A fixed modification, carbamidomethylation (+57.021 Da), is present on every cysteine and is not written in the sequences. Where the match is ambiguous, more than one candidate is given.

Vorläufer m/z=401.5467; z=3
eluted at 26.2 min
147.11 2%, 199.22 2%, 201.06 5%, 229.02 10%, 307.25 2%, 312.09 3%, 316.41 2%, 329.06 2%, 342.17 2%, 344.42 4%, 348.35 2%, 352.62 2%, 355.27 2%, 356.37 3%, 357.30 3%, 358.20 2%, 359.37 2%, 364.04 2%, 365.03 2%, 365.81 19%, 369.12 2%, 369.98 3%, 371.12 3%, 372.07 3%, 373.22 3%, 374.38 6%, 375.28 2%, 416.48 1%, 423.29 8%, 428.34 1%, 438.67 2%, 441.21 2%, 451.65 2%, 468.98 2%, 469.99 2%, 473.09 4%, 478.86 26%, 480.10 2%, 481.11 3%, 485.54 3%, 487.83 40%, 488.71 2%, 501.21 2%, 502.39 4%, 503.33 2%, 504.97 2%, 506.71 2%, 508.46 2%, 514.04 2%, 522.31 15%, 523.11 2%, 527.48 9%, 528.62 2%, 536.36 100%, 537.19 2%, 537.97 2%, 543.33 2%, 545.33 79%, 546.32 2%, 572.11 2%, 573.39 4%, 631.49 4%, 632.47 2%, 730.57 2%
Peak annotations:
229.02,b2
316.41,y5++
365.81,y6++
374.38,y3
423.29,y7++
473.09,b4
478.86,y8-H2O++
487.83,y8++
502.39,y4
503.33,y4 isotope
536.36,y9-H2O++
545.33,y9++
631.49,y5
632.47,y5 isotope
ID: LS(+27.99)EDVEQVKK
Probability: 0.85
PTMs: formylation on S2 | Molecular formula: C51H87N13O20 | Error: -0.6 ppm | Share of listed intensity explained: 70% | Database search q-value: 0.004

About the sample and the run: Species listed for the study: Mus musculus and Rattus norvegicus. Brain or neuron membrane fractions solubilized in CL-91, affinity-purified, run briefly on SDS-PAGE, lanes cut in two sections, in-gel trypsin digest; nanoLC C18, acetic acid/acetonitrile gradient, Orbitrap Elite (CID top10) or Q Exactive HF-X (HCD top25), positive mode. Recorded for this sample: material: brain membrane fraction; treatment: affinity purification with anti-GBRA1; method: Orbitrap Elite, CID top10. The protease here was trypsin. MS2 fragmentation method: CID. Fragments were measured at unit resolution, so match them within 0.5 m/z.